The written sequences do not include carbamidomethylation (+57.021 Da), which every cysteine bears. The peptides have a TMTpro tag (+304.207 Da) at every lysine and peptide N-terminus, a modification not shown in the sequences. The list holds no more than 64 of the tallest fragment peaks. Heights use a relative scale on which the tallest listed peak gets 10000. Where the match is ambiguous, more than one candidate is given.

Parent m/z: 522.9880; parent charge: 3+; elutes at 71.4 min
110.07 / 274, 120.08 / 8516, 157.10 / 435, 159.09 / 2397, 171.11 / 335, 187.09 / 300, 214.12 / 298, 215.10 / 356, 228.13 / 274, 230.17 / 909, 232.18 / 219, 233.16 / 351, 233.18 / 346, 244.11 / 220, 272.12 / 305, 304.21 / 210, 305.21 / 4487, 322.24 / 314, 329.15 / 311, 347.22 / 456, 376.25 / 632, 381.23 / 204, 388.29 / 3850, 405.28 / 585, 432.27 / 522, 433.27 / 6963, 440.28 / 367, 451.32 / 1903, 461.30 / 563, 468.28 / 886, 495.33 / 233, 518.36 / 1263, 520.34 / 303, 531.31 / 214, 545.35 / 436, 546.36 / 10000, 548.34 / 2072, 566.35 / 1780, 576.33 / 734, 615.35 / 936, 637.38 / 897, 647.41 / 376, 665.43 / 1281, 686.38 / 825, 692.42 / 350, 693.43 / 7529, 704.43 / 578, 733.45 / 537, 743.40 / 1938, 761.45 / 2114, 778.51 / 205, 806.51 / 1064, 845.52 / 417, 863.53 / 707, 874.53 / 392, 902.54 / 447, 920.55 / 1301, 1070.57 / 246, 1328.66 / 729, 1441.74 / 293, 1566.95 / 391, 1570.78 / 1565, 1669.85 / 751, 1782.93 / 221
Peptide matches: {"QIFLGGVD(-h2o)K": 0.85}
Molecular formula: C61[13C]14H121N13[15N]4O18 | Precursor error: -0.3 ppm | Matched intensity: 67% | Backbone bonds with an ion: 8 of 8 | Observed mass: 1565.942 Da | Residues the ladder does not order: none
Peak labels:
120.08,imm F
157.10,GV internal
171.11,LG internal
214.12,GGV internal
228.13,LGG internal
305.21,whole tag
381.23,y5^2
405.28,a1
433.27,b1
451.32,y1
518.36,a2
531.31,y2-17
546.36,b2
548.34,y2
647.41,y3
665.43,a3
693.43,b3
704.43,y4
761.45,y5
778.51,a4
806.51,b4
845.52,b5-18
863.53,b5
874.53,y6
902.54,b6-18
920.55,b6
1566.95,precursor

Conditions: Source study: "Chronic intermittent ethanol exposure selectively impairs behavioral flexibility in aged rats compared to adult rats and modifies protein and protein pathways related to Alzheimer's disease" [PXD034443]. Sample source (organism): Rattus norvegicus. The sample: material: hippocampus; time: young adult (8 weeks old at start); tmt mix: ethanol gavage and water gavage rats; fraction: 14. enzyme=trypsin. The experiment used Q Exactive HF as its mass spectrometer.